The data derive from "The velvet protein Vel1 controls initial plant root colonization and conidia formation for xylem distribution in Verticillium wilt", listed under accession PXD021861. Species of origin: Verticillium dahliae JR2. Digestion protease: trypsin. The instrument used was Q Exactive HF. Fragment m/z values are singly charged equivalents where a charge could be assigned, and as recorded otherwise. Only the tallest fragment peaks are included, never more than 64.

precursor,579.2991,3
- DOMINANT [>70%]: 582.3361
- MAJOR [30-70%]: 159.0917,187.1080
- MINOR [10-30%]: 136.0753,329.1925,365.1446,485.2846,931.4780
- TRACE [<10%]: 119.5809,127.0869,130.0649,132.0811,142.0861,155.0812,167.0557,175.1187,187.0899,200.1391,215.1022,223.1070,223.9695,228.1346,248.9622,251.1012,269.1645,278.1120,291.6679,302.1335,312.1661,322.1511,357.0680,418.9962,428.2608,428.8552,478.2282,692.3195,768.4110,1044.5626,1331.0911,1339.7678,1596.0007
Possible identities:
  DVSYNLIYWPGVPGR: very high
Modified residues: none
Molecular formula: C82H118N20O22
Intensity explained: 87%
Backbone bonds with an ion: 10 of 14
Source protein: Glutathione S-transferase (BJF96_g5692, A0A2J8C1I6)
Organism: Verticillium dahliae
Order taken from the database: D1-V2, Y4-L6, P13-G14
Annotated peaks:
internal PG-CO	127.0869
immonium Y	136.0753
internal PG	155.0812
immonium W	159.0917
y1	175.1187
a2	187.1080
internal NL-CO	200.1391
b2	215.1022
internal SY-CO	223.1070
internal NL	228.1346
internal SY	251.1012
internal YN	278.1120
y6 2+	291.6679
b3	302.1335
y3-NH3	312.1661
y3	329.1925
internal SYN	365.1446
y4	428.2608
internal SYNL	478.2282
y5	485.2846
y6	582.3361
b6	692.3195
y7	768.4110
y8	931.4780
y9	1044.5626